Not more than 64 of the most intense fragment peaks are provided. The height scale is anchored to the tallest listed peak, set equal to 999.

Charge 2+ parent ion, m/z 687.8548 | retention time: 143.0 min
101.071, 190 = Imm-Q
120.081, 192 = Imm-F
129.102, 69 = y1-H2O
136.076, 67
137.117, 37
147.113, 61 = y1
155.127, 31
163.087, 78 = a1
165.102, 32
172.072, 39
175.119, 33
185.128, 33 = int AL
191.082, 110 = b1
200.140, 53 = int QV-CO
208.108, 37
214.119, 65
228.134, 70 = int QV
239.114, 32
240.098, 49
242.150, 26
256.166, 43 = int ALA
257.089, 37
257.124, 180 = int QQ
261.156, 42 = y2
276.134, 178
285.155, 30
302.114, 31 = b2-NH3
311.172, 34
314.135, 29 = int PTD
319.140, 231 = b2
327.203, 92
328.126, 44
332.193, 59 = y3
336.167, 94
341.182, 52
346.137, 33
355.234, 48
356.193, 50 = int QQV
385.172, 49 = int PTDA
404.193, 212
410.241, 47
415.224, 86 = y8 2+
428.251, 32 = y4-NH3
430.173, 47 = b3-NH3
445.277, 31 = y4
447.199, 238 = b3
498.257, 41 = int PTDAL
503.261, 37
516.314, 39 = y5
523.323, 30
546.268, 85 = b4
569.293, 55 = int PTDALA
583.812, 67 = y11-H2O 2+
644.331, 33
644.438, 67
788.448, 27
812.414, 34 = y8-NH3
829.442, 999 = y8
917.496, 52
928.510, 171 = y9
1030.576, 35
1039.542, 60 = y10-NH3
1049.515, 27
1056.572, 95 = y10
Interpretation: [Carbamyl]-FQQVPTDALANK
Conf.: firm, 99%
Theoretical neutral mass: 1373.6939 Da
Mass error: +0.8 ppm
Share of listed intensity explained: 69%
Cleavages seen: 9 of 11
Source protein: La-related protein 1 (LARP1, Q6PKG0)
Position in protein: 742-753
Organism: Homo sapiens

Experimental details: Sample species: Homo sapiens. Conditions of this sample: material: cells; strain: 143B.TK- and its rho0 derivative (mixed); method: SILAC labelling, Q Exactive; silac mix: rho0 cells versus parental 143B.TK- cells. For digestion, trypsin was used. Fragmentation = HCD.